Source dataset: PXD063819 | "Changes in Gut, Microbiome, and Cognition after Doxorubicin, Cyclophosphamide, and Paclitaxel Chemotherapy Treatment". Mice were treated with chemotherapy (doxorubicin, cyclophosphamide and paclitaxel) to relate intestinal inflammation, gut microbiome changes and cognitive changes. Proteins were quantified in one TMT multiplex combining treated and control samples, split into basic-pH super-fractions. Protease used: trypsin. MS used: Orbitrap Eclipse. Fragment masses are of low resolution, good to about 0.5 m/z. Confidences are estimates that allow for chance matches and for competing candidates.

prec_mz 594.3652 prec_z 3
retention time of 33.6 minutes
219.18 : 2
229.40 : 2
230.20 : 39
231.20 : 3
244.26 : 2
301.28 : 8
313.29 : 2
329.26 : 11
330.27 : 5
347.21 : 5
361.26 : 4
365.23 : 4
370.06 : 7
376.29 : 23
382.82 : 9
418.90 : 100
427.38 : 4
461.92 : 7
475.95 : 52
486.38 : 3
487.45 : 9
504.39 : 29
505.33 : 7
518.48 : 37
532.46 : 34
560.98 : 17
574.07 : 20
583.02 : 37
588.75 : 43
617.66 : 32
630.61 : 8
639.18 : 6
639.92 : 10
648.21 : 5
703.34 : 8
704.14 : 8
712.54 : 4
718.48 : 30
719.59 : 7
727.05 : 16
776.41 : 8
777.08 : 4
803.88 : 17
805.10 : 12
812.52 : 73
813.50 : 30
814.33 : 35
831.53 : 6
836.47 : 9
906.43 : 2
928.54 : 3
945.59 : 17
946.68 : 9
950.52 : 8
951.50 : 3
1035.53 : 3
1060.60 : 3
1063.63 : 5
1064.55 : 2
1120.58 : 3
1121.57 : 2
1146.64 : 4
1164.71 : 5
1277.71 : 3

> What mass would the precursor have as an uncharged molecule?
The m/z less the proton mass (1.00728), all multiplied by 3, is 1780.074 Da.

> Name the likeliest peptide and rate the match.
[TMT6plex]-M[Oxidation]EIK[TMT6plex]STLQK[TMT6plex]
Assignment confidence: 99%

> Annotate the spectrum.
376.29 (y1); 486.38 (y2-H2O); 504.39 (y2); 505.33 (y2+i); 532.46 (b5²⁺); 574.07 (b6-H2O²⁺); 583.02 (b6²⁺); 588.75 (prec-H2O³⁺); 630.61 (b7-H2O²⁺); 703.34 (b8²⁺ or y8²⁺); 718.48 (y4); 719.59 (y4+i); 1063.63 (b5); 1064.55 (b5+i); 1146.64 (b6-H2O); 1164.71 (b6); 1277.71 (b7)